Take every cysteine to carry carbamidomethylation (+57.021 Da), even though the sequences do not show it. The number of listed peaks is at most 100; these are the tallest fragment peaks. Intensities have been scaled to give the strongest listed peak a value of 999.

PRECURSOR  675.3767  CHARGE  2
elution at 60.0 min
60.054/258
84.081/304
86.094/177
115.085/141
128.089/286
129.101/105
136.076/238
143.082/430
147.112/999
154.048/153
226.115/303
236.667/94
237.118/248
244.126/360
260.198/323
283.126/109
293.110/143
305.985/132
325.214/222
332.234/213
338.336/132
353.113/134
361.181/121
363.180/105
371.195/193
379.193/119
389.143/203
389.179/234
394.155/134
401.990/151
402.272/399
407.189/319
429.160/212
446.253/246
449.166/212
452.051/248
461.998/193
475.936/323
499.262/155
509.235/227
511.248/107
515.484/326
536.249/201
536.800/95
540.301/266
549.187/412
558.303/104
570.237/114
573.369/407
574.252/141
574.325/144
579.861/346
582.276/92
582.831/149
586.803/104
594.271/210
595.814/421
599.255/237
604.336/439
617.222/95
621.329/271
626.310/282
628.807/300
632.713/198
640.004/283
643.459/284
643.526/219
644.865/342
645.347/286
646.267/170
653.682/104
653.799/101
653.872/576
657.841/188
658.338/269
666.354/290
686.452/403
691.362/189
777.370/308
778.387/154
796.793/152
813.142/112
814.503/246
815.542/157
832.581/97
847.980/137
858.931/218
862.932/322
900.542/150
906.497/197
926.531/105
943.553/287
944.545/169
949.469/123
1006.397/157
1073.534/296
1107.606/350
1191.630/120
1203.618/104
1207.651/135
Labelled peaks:
y1+ +K: 147.112
y2+ +I: 260.198
y4+ +AA: 402.272
y5+ +K[Carbamyl]: 573.369
y6+ +I: 686.452
y7+ +Q: 814.503
y8+ +E: 943.553
y10+ +TY: 1207.651
y10++: 604.336
b2+ +AA: 143.082
b3+ +T: 244.126
b4+ +Y: 407.189
b7+ +EQI: 777.370
b11+: 1203.618
y1-H2O+: 129.101
y8-NH3+: 926.531
y10-NH3++: 595.814
b3-H2O+: 226.115
b4-H2O+: 389.179
b6-H2O+: 646.267
b10-NH3+: 1073.534
a2+: 115.085
a4+: 379.193
parent-H2O++: 666.354
immonium K-NH3: 84.081
immonium L/I: 86.094
immonium Y: 136.076
Best match: AATYEQIK[Carbamyl]AAIK
Certainty: 90%
Elemental formula: C60H100N16O19; Matched intensity: 36%; Cleavages seen: 9 of 11; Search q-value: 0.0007; From protein: Glyceraldehyde-3-phosphate dehydrogenase (L484_006912, W9SF99); Position in protein: 266-277; Residues whose order the peaks leave open: none

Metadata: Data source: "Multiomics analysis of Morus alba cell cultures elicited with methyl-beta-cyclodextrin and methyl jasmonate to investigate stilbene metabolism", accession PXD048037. Biological source: Morus alba. Lyophilized cells washed, phenol protein extraction, methanol/ammonium acetate precipitation, trypsin digestion, C18 cleanup; Agilent 1290 UHPLC with AdvanceBio Peptide mapping column, 3-40% ACN gradient, 6550 iFunnel Q-TOF, Auto MS/MS top 20, label-free. Recorded for this sample: material: suspension culture cells; extract: total protein, phenol extraction, tryptic digest. Enzyme: trypsin. Measured on 6550 iFunnel Q-TOF LC/MS (CID).